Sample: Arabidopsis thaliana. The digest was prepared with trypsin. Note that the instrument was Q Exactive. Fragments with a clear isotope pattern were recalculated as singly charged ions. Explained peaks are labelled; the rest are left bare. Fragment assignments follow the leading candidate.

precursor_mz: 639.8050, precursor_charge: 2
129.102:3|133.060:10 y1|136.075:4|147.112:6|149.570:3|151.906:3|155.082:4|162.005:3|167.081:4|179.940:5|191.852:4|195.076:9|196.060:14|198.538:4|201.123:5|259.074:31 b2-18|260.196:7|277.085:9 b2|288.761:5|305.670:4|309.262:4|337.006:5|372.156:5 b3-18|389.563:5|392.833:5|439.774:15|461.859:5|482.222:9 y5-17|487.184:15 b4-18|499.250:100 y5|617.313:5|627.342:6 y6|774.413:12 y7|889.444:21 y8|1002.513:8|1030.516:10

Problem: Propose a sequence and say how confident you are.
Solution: {"EM[Oxidation]IDFKPPTAN": "99%"}

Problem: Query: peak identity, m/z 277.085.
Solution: The peak at m/z 277.085 is the ion b2, which here means the first 2 residues (EM), charge 1+.

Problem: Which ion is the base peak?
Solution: Peak m/z 499.250 -> y5: the last 5 residues (PPTAN), charge 1+.

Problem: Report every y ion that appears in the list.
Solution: y1, y5, y6, y7 and y8.

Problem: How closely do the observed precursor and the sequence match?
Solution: Calculation gives m/z 639.8054, hence an error of -0.6 ppm.